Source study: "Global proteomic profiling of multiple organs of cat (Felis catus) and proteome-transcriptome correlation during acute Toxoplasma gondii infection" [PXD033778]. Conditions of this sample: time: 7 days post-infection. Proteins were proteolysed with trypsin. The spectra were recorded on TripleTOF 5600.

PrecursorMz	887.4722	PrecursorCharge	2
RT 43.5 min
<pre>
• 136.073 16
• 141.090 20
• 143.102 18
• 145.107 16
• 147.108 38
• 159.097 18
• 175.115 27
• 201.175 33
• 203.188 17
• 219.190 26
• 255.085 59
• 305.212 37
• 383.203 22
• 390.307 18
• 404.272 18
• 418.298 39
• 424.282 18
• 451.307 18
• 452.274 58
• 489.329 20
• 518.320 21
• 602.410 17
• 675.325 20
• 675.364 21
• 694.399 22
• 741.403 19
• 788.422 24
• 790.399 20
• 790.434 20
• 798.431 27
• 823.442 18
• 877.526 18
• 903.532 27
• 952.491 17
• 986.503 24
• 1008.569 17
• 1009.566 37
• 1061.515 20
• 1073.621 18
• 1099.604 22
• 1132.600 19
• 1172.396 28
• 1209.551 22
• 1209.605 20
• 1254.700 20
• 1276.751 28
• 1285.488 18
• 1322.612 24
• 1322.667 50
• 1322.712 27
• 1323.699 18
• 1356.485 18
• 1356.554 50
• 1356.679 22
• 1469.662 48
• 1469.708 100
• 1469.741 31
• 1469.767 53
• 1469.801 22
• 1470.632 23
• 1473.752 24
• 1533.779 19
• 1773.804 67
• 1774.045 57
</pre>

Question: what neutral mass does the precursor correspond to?
From (m/z − 1.00728) × 2 we get 1772.930 Da.

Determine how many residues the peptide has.
A total of 12 residues.

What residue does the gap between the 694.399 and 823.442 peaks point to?
The difference is 129.043, which corresponds to glutamate (E), residue mass 129.043.

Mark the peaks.
175.115,y1
675.325,y6
788.422,y7
1209.551,y10
1322.667,y11
452.274,b1
694.399,b3
823.442,b4
986.503,b5
1099.604,b6
383.203,y3-NH3
1356.679,b9-H2O
424.282,a1
136.073,imm(Y)
305.212,intact tag

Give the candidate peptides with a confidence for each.
[+304.2054]-FLEEYLSSTPQR
Assignment confidence: secure

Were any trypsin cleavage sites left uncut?
None present.

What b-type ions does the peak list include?
b1, b3, b4, b5 and b6.